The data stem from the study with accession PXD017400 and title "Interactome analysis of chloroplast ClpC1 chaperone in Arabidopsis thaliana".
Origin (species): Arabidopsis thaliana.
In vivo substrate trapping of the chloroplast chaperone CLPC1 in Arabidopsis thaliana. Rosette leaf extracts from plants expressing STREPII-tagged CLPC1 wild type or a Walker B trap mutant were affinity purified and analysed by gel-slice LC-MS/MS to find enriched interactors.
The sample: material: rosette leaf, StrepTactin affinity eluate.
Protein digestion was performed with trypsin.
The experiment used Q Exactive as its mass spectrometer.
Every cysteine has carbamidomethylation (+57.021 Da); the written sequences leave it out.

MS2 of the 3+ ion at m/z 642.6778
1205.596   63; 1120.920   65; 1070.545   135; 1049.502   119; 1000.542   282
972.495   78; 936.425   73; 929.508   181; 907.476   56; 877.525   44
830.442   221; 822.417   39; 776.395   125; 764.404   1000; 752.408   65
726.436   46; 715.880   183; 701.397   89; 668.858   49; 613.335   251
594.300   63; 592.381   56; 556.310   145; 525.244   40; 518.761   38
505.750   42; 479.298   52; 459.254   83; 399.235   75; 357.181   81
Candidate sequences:
  LGIDPPKGVLCYGPPGTGK (99%)
Modified residues: only the fixed ones | Molecular formula: C87H140N22O25S | Precursor error: +1.8 ppm | Backbone bonds with an ion: 9 of 18 | Taxon: Arabidopsis thaliana | Neutral mass: 1925.012 Da | Stretches of unproven order: L1-D4, P6-K7, G8-V9, P15-K19
Fragment annotation:
  459.254 y5
  479.298 int. PPKGV
  556.310 y6
  592.381 int. PPKGVL
  594.300 y12-H2O 2+
  613.335 y7
  715.880 y14 2+
  764.404 y15 2+
  776.395 y8
  877.525 b9
  936.425 y9
  1049.502 y10
  1205.596 y12